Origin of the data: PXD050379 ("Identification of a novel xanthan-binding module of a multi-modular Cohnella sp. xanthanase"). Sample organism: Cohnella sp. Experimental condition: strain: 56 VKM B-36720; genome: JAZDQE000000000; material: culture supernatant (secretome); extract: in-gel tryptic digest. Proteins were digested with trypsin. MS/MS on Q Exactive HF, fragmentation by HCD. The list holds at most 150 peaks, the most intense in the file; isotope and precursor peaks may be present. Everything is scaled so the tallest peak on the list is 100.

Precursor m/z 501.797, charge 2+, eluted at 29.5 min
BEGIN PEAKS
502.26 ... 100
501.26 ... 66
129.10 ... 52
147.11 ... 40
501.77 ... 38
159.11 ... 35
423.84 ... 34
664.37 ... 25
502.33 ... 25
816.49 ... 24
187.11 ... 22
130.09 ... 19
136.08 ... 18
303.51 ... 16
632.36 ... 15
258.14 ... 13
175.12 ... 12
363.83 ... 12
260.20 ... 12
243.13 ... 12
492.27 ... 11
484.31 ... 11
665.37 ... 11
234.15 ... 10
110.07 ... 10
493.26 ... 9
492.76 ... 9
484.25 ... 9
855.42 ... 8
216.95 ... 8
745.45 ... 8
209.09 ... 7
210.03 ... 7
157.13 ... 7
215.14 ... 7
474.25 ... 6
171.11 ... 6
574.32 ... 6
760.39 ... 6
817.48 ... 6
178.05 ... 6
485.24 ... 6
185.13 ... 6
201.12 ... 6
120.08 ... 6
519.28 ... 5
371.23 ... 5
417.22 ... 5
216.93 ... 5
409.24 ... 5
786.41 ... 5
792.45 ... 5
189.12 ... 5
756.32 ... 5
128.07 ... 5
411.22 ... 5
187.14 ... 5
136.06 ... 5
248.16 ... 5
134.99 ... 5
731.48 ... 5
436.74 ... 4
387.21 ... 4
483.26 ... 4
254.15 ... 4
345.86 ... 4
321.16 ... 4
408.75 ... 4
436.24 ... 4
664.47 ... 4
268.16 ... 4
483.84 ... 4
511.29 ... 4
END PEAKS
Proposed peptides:
* SVAIIEKDK	95%
Modifications: none
Elemental formula: C44H79N11O15
Calculated mass: 1001.5757 Da
Share of listed intensity explained: 35%
Bond coverage: 5 of 8
Measured neutral mass: 1001.579 Da
Identified fragments: y1 (147.11); y5 (632.36); y6 (745.45); y7 (816.49); y7++ (408.75); b2 (187.11); b3 (258.14); b4 (371.23); b5 (484.31); y1-H2O (129.10); y1-NH3 (130.09); y4-H2O (501.26); a2 (159.11); y7 isotope (817.48)